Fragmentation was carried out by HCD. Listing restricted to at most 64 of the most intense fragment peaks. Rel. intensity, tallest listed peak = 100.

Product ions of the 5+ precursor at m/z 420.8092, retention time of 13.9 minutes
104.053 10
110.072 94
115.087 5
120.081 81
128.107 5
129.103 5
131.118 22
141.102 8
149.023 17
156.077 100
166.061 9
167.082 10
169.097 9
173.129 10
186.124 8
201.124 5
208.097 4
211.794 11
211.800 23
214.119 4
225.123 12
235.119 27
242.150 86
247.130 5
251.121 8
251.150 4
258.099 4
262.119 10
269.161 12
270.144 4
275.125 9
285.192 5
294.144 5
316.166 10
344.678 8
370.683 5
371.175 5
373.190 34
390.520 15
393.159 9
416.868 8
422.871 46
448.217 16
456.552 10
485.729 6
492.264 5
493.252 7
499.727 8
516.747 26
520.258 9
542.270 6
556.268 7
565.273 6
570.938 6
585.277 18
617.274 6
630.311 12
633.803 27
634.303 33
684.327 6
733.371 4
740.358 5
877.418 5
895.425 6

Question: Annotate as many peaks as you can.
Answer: y1 = 156.077; y2 = 269.161; y4 = 493.252; y4^2+ = 247.130; y5 = 630.311; y7 = 895.425; y7^2+ = 448.217; y8^2+ = 516.747; y9^2+ = 585.277; y9^3+ = 390.520; y10^2+ = 633.803; y10^3+ = 422.871; y11^2+ = 684.327; y11^3+ = 456.552; b2 = 242.150; b3 = 373.190; b4 = 520.258; b5 = 634.303; b6 = 733.371; y2-H2O = 251.150; y6-H2O = 740.358; y6-H2O^2+ = 370.683; y6-NH3^2+ = 371.175; y7-H2O = 877.418; b2-NH3 = 225.123; b5-NH3 = 617.274; a4 = 492.264; internal VT-CO = 173.129; internal NV-CO = 186.124; internal VT = 201.124; internal NV = 214.119; internal PH = 235.119; internal FN = 262.119; internal HH = 275.125; internal MFN = 393.159; immonium M = 104.053; immonium H = 110.072; immonium F = 120.081

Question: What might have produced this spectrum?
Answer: LQMFNVTPHHHQHSHIH
Reliability: 99%